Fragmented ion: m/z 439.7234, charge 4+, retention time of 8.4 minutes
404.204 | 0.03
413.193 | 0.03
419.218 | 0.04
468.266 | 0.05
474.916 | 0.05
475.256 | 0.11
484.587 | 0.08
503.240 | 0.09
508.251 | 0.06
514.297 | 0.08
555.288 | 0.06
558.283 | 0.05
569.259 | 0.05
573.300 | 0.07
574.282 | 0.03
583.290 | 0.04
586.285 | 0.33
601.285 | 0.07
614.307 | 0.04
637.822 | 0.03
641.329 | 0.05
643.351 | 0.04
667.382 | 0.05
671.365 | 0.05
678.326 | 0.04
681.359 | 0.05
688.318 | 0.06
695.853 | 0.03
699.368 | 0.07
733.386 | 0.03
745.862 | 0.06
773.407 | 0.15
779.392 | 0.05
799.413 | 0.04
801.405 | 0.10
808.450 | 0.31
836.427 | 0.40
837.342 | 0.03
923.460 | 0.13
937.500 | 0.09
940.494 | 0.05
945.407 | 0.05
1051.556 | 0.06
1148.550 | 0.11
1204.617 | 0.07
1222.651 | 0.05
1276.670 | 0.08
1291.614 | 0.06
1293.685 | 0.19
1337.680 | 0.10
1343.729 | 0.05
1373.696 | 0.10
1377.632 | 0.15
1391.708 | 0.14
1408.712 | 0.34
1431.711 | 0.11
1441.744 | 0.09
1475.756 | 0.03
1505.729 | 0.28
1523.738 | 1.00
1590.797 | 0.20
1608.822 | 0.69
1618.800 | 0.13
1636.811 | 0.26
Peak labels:
- 569.259: b5-NH3+
- 583.290: b10++
- 586.285: b5+
- 681.359: b6-H2O+
- 688.318: y6-NH3+
- 695.853: b12-H2O++
- 699.368: b6+
- 836.427: b7+
- 923.460: b8+
- 1051.556: b9+
- 1148.550: b10-NH3+
- 1276.670: b11-NH3+
- 1293.685: b11+
- 1391.708: b12-NH3+
- 1408.712: b12+
- 1441.744: y12+
- 1505.729: b13-H2O+
- 1523.738: b13+
- 1608.822: a14+
- 1618.800: b14-H2O+
- 1636.811: b14+
Best hit: GEKRDLHSKNKDDLT [99%]
Theoretical neutral mass: 1754.8911 Da; Mass error: -15.1 ppm; Matched intensity: 59%; Bonds covered: 11 of 14; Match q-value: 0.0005; From protein: Microtubule-associated protein 2 (Map2, P15146); Location: 671-685; Order not fixed by the main ion series: G1-K3, R4-D5

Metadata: In terms of species, the sample is from Rattus norvegicus. Conditions of this sample: material: striatal slice releasate; extract: C18 microbead capture. Digestion protocol: none (no protease). Which instrument? timsTOF Pro 2.